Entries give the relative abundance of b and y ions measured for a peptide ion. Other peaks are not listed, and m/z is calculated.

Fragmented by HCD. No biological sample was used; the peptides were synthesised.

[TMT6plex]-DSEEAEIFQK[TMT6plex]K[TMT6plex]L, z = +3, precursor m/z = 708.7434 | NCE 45
345.197|70 b1, 423.812|4 y3^2, 432.229|24 b2,
487.842|7 y4^2, 489.360|37 y2, 561.272|42 b3,
561.376|18 y5^2, 617.918|10 y6^2, 682.439|3 y7^2,
690.314|70 b4, 717.958|4 y8^2, 761.352|51 b5,
846.618|7 y3, 890.394|100 b6, 974.676|5 y4,
1003.478|30 b7, 1121.745|12 y5, 1150.547|11 b8,
1234.829|4 y6, 1278.605|6 b9

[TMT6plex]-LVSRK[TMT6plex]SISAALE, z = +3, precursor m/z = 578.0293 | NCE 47
148.060|74 y1, 261.145|28 y2, 343.254|63 b1,
442.323|49 b2, 521.860|10 b5^2, 529.355|40 b3,
565.377|30 b6^2, 621.919|34 b7^2, 665.435|100 b8^2,
685.456|28 b4, 700.953|55 b9^2, 736.472|9 b10^2

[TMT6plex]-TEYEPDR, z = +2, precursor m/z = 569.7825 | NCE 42
175.119|100 y1, 290.146|1 y2, 331.218|13 b1,
387.199|54 y3, 460.260|41 b2, 516.241|4 y4,
623.324|30 b3, 679.305|14 y5, 752.366|41 b4,
808.347|5 y6, 849.419|2 b5, 964.446|13 b6

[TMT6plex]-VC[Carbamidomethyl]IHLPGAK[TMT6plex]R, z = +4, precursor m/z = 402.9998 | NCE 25
175.119|4 y1, 253.168|2 y5^3, 329.239|2 b1,
330.721|2 y4^2, 336.549|6 y7^3, 370.210|43 b4^2,
379.248|100 y5^2, 426.752|9 b5^2, 435.790|31 y6^2,
478.960|2 b9^3, 489.269|13 b2, 503.789|1 b7^2,
504.319|13 y7^2, 560.861|1 y8^2, 602.353|19 b3,
640.877|2 y9^2, 739.412|5 b4, 757.488|2 y5

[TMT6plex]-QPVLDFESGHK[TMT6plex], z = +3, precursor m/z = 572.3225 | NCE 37
120.081|48 imm. F, 257.171|44 y2^2, 285.682|15 y3^2,
329.198|23 y4^2, 358.229|64 b1, 376.276|100 y1,
393.719|3 y5^2, 455.282|5 b2, 467.253|8 y6^2,
513.335|23 y2, 524.767|3 y7^2, 554.350|41 b3,
570.356|26 y3, 581.309|5 y8^2, 657.388|48 y4,
667.434|16 b4, 670.346|3 b10^2, 679.369|8 y10^2,
782.461|87 b5, 786.431|15 y5, 929.529|13 b6,
933.499|7 y6, 1048.526|7 y7, 1058.572|8 b7,
1161.610|3 y8, 1202.625|7 b9

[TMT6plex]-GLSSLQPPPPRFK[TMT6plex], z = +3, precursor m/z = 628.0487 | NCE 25
287.192|5 b1, 376.276|12 y1, 400.276|11 b2,
487.308|6 b3, 523.344|7 y2, 534.332|100 y7^2,
574.340|24 b4, 598.361|13 y8^2, 680.401|8 b11^2,
687.424|37 b5, 741.935|25 y11^2, 815.482|94 b6,
873.551|8 y5, 970.604|16 y6, 1067.656|39 y7

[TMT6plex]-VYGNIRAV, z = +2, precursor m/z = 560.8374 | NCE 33
118.086|6 y1, 189.123|15 y2, 329.239|46 b1,
345.224|4 y3, 466.779|100 b6^2, 492.302|19 b2,
502.298|19 b7^2, 549.323|8 b3, 629.373|16 y6,
663.366|50 b4, 776.450|22 b5, 792.436|48 y7

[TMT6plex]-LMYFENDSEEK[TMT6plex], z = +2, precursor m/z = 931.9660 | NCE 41
343.254|100 b1, 376.276|36 y1, 474.295|70 b2,
505.318|17 y2, 634.361|7 y3, 637.358|36 b3,
721.393|23 y4, 784.427|11 b4, 836.420|5 y5,
913.469|8 b5, 950.463|6 y6, 1027.512|5 b6,
1079.505|5 y7, 1142.539|7 b7, 1226.574|2 y8,
1229.571|2 b8

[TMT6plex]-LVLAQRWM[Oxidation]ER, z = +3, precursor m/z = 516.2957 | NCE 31
175.119|100 y1, 304.162|11 y2, 319.142|2 y4^2,
343.254|29 b1, 442.323|82 b2, 451.197|8 y3,
455.805|47 b6^2, 548.845|12 b7^2, 553.282|5 y8^2,
555.407|77 b3, 602.816|18 y9^2, 622.363|18 b8^2,
626.444|48 b4, 637.276|23 y4, 686.884|44 b9^2,
754.502|12 b5

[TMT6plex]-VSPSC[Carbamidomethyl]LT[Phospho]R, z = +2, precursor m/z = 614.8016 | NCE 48
175.119|87 y1, 329.239|75 b1, 416.271|100 b2,
600.355|32 b4, 760.386|25 b5

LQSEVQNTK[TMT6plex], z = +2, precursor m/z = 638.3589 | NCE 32
242.150|68 b2, 329.182|15 b3, 360.216|7 y4^2,
376.276|33 y1, 458.225|18 b4, 477.323|35 y2,
581.817|8 y8^2, 591.366|83 y3, 719.425|100 y4,
818.493|48 y5, 947.536|25 y6, 1034.568|87 y7

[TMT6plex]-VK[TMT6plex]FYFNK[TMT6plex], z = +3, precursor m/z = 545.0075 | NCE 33
329.239|28 b1, 343.752|39 b2^2, 376.276|36 y1,
417.286|65 b3^2, 490.319|43 y2, 498.818|100 b4^2,
572.352|48 b5^2, 629.373|34 b6^2, 637.387|60 y3,
652.892|82 y6^2, 800.450|32 y4, 947.519|24 y5,
996.628|7 b4